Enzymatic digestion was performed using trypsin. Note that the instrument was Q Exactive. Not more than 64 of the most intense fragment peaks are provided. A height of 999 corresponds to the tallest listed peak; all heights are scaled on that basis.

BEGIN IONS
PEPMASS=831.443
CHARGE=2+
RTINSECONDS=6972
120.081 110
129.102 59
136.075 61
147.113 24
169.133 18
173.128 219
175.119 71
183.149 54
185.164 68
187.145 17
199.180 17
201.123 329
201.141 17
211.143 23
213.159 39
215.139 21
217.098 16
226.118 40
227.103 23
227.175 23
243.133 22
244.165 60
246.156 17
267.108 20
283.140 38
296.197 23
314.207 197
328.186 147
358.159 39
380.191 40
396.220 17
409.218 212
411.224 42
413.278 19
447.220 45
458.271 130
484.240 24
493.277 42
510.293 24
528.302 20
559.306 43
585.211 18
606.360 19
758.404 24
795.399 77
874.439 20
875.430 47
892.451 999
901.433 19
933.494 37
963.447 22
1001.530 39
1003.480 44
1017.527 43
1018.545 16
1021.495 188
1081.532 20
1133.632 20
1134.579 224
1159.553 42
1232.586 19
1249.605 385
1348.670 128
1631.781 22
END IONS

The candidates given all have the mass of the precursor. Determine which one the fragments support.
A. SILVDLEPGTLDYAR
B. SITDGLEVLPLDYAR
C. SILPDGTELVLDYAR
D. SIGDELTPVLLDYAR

Pick A, SILVDLEPGTLDYAR.

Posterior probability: 99%
Explained peaks: immonium Y 136.075; a2 173.128; y1 175.119; LV-CO internal 185.164; TL-CO internal 187.145; IL-CO internal 199.180; b2 201.123; LV internal 213.159; TL internal 215.139; EP internal 227.103; IL internal 227.175; LE internal 243.133; y2 246.156; b3-H2O 296.197; b3 314.207; LVD internal 328.186; DLE internal 358.159; y3 409.218; b4 413.278; PGTLD internal 484.240; b5-H2O 510.293; b5 528.302; y7 795.399; y8-H2O 874.439; y8-NH3 875.430; y8 892.451; y9-H2O 1003.480; y9 1021.495; y10 1134.579; y11-NH3 1232.586; y11 1249.605; y12 1348.670